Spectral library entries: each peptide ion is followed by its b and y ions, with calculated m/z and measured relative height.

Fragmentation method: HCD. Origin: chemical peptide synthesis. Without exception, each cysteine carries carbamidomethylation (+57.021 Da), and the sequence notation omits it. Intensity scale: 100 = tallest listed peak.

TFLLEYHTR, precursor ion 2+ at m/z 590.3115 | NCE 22
175.12   6 [y1]
249.12   100 [b2]
276.17   16 [y2]
353.17   1 [y5^2]
362.21   64 [b3]
409.71   12 [y6^2]
413.23   18 [y3]
466.25   91 [y7^2]
475.29   13 [b4]
539.79   19 [y8^2]
576.29   44 [y4]
604.33   10 [b5]
705.33   70 [y5]
767.40   3 [b6]
818.42   75 [y6]
904.46   6 [b7]
931.50   67 [y7]
1005.50   3 [b8]

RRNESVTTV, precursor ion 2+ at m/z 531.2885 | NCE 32
118.09   17 [y1]
219.13   100 [y2]
278.65   74 [b4^2]
320.18   13 [y3]
322.17   41 [b5^2]
371.70   30 [b6^2]
422.23   64 [b7^2]
427.25   12 [b3]
472.75   76 [b8^2]
742.40   16 [b6]

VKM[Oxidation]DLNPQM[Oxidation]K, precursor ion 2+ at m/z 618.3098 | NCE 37
147.11   12 [y1]
228.17   42 [b2]
294.15   43 [y2]
375.21   10 [b3]
407.71   2 [b7^2]
422.21   4 [y3]
519.26   100 [y4]
568.78   15 [y9^2]
603.32   8 [b5]
633.30   17 [y5]
717.36   19 [b6]
746.39   12 [y6]
814.41   2 [b7]
861.41   19 [y7]
942.47   3 [b8]
1008.45   17 [y8]